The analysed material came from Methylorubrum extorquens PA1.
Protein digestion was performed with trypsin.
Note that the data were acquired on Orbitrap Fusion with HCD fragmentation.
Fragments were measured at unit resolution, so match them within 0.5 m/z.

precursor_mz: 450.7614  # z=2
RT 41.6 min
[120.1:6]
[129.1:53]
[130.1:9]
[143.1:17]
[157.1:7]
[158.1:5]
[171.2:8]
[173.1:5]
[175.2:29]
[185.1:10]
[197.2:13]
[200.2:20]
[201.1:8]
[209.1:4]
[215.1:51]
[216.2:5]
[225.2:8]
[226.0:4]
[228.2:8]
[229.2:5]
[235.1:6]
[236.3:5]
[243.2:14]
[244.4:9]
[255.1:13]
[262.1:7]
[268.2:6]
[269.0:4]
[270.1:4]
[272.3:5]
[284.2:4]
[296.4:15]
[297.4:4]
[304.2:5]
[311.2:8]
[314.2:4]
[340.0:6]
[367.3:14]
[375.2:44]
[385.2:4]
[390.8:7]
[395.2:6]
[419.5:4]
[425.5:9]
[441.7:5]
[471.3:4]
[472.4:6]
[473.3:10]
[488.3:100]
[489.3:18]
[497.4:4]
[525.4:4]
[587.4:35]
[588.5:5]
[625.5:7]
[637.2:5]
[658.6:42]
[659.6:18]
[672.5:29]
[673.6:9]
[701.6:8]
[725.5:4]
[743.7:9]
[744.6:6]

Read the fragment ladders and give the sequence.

With a charge of 2+, the precursor at m/z 450.7614 amounts to 899.508 Da as a neutral molecule.

y ladder (C-terminus first), start = water + proton (19.018):
y1 175.2: +156.2 = R
y2 304.2: +129.0 = E
y3 375.2: +71.0 = A
y4 488.3: +113.1 = L/I
y5 587.4: +99.1 = V
y6 658.6: +71.2 = A
Last y ion to MH+: 241.9 = a gap that may be E + L/I, or K/Q + N (this step gives no order)

In the b series, reading runs from the N-terminus and begins at a proton (1.007):
b2 243.2: +242.2 = a gap that may be E + L/I, or K/Q + N (this step gives no order)
b3 314.2: +71.0 = A

Partial sequence: {242.2}AVLAER. L stands for leucine or isoleucine, which have the same mass.

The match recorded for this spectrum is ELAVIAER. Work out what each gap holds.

242.2: EL, 242.127 by calculation
Calculated mass 899.508 Da; observed 899.508 Da.

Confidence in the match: 0.99
Annotated peaks: 175.2 [y1], 304.2 [y2], 375.2 [y3], 488.3 [y4], 587.4 [y5], 658.6 [y6], 243.2 [b2], 314.2 [b3], 157.1 [y1-H2O], 471.3 [y4-NH3], 225.2 [b2-H2O], 296.4 [b3-H2O], 395.2 [b4-H2O], 215.1 [a2], 385.2 [a4], 489.3 [y4 M+1], 588.5 [y5 M+1], 659.6 [y6 M+1]